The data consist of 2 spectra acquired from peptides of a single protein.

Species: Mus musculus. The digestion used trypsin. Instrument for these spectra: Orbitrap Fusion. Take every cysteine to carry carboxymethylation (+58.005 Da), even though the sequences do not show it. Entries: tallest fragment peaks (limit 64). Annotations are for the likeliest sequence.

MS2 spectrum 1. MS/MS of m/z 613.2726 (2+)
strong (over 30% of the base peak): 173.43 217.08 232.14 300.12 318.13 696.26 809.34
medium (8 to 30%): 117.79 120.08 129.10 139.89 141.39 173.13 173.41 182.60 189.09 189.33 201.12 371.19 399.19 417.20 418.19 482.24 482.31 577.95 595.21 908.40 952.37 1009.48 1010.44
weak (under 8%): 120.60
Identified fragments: 232.14 y2; 595.21 y5; 696.26 y6; 809.34 y7; 217.08 b2; 318.13 b3; 417.20 b4; 300.12 b3-H2O; 399.19 b4-H2O; 189.09 a2; 173.13 int. TV-CO; 201.12 int. TV
Best candidate: SETVLTCSN[Deamidated]GR (99%)

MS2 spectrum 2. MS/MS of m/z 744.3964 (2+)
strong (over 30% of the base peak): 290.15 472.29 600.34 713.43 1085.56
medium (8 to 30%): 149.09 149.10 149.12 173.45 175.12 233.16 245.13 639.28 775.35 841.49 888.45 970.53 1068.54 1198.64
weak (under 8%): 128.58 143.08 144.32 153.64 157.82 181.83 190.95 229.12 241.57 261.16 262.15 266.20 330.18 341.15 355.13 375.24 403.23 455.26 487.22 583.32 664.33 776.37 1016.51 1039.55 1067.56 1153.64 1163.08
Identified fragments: 175.12 y1; 262.15 y2; 375.24 y3; 472.29 y4; 600.34 y5; 713.43 y6; 841.49 y7; 970.53 y8; 1085.56 y9; 1198.64 y10; 143.08 b2; 290.15 b3; 403.23 b4; 775.35 b7; 888.45 b8; 1016.51 b9; 245.13 y2-NH3; 455.26 y4-NH3; 583.32 y5-NH3; 1067.56 y9-H2O; 1068.54 y9-NH3; 229.12 int. LS[Formyl]; 233.16 int. FL-CO; 261.16 int. FL
Best candidate: AAFLS[Formyl]EQLQPLSR (90%)

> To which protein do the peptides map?
Integrin alpha-3 (Itga3, Q62470).

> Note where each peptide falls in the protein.
AAFLSEQLQPLSR (630-642), SETVLTCSNGR (900-910).

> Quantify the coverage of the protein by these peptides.
24 of 1053 amino acid residues (2%).